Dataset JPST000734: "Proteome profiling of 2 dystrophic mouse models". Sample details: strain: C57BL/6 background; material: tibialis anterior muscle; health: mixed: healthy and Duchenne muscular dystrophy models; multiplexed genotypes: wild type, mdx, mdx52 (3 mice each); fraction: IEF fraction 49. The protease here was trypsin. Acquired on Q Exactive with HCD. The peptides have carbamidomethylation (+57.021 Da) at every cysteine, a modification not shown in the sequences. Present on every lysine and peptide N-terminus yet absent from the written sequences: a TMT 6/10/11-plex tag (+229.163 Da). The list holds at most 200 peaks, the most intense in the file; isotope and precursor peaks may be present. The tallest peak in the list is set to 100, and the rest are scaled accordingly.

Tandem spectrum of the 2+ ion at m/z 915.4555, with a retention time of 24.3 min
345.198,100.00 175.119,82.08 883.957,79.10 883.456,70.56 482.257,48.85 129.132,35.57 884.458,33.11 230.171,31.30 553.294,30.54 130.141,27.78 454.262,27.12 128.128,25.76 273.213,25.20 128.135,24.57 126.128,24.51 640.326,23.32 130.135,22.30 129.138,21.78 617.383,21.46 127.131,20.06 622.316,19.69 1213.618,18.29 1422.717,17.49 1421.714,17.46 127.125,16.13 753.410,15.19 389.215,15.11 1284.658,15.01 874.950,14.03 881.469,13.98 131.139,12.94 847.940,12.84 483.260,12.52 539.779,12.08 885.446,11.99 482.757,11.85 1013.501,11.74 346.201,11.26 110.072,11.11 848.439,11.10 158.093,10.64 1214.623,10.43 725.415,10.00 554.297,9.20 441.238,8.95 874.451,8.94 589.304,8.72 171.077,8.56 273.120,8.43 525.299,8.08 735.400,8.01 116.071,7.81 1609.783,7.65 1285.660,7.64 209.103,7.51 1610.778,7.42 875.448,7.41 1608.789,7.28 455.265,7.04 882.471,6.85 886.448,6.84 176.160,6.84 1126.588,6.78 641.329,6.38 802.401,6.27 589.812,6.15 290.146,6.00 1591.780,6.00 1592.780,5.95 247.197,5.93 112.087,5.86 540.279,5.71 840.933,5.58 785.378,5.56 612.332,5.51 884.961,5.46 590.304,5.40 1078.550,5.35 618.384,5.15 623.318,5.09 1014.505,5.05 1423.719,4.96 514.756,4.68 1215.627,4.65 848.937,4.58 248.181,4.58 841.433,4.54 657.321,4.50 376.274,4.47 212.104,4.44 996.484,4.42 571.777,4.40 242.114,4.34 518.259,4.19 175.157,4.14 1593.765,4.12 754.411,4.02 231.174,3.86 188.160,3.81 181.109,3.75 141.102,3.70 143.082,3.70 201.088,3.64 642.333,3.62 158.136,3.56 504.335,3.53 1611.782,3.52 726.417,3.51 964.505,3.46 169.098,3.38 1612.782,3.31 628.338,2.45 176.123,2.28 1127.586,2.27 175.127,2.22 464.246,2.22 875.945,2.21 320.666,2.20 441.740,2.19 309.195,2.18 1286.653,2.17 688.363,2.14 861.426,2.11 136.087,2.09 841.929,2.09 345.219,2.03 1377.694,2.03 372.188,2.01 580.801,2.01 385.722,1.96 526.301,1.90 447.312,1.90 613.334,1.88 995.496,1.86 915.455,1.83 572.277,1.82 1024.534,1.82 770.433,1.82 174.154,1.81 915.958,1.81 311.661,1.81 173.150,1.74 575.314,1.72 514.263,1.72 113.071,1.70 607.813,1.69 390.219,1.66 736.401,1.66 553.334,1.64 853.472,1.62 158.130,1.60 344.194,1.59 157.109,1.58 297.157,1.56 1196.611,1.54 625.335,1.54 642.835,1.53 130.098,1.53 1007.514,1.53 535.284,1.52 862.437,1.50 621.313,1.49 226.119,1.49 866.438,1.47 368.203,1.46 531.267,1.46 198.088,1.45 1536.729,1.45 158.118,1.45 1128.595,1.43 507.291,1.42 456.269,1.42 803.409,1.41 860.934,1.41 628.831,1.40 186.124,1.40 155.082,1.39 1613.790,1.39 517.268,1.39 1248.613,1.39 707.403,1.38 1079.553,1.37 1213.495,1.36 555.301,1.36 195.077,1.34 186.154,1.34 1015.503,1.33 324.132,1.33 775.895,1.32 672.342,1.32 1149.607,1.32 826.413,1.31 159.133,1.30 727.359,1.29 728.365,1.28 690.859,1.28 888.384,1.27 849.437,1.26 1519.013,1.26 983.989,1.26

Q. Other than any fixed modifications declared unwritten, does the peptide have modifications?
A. Yes. Modification(s): oxidation on M7.

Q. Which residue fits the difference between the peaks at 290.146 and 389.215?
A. The step is 99.069; valine (V) has residue mass 99.068 and matches it.

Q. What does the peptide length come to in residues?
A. It has 14 residues.

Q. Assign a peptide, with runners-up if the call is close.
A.
#1 DHASIQM(+15.99)NVAEVDR: 0.99

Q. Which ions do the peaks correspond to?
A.
imm. H 110.072
imm. R-17 112.087
tag reporter 126.128
tag reporter 127.125
tag reporter 127.131
tag reporter 128.128
tag reporter 128.135
tag reporter 129.132
tag reporter 129.138
tag reporter 130.135
tag reporter 130.141
tag reporter 131.139
y1-18 157.109
y1-17 158.093
y1 175.119
y1 M+1 176.123
internal HA-28 181.109
internal AE 201.088
internal HA 209.103
intact tag 230.171
intact tag M+1 231.174
y2-17 273.120
y2 290.146
b1 345.198
b1 M+1 346.201
y3-17 372.188
y3 389.215
y3 M+1 390.219
a2 454.262
a2 M+1 455.265
a2 M+2 456.269
b2-18 464.246
b2 482.257
b2 M+1 483.260
b7^2+ 514.756
y4 518.259
a3 525.299
a3 M+1 526.301
b3-18 535.284
b3 553.294
b3 M+1 554.297
b3 M+2 555.301
b8^2+ 571.777
b8^2+ M+1 572.277
a4 612.332
a4 M+1 613.334
b9^2+ 621.313
b4-18 622.316
b4-18 M+1 623.318
b4 640.326
b4 M+1 641.329
b4 M+2 642.333
y6 688.363
a5 725.415
a5 M+1 726.417
b5-18 735.400
b5-18 M+1 736.401
b5 753.410
b5 M+1 754.411
y7-17 785.378
y7 802.401
y7 M+1 803.409
a6 853.472
b6 881.469
b6 M+1 882.471
p-64^2+ 883.456
p-64^2+ M+1 883.957
p-64^2+ M+2 884.458
p-64^2+ M+3 884.961
y8-64 885.446
y8-64 M+1 886.448
p^2+ 915.455
p^2+ M+1 915.958
b7-64 964.505
y9-64 1013.501
y9-64 M+1 1014.505
y9-64 M+2 1015.503
b8-64 1078.550
b8-64 M+1 1079.553
y10-64 1126.588
y10-64 M+1 1127.586
y10-64 M+2 1128.595
y11-64 1213.618
y11-64 M+1 1214.623
y11-64 M+2 1215.627
y12-64 1284.658
y12-64 M+1 1285.660
y12-64 M+2 1286.653
b11-64 1377.694
y13-64 1421.714
y13-64 M+1 1422.717
y13-64 M+2 1423.719

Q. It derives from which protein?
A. Small ribosomal subunit protein eS21 (Rps21, Q9CQR2), residues 28 to 41 (not unique: other genes encoding it, 1).

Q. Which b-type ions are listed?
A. b1, b2, b3, b4, b5, b6, b7, b8 and b9.

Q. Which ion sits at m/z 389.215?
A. m/z 389.215 is assigned as y3, that is, the last 3 residues (VDR), charge 1+.

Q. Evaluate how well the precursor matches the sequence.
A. Theory gives m/z 915.4543; the error is then +1.3 ppm.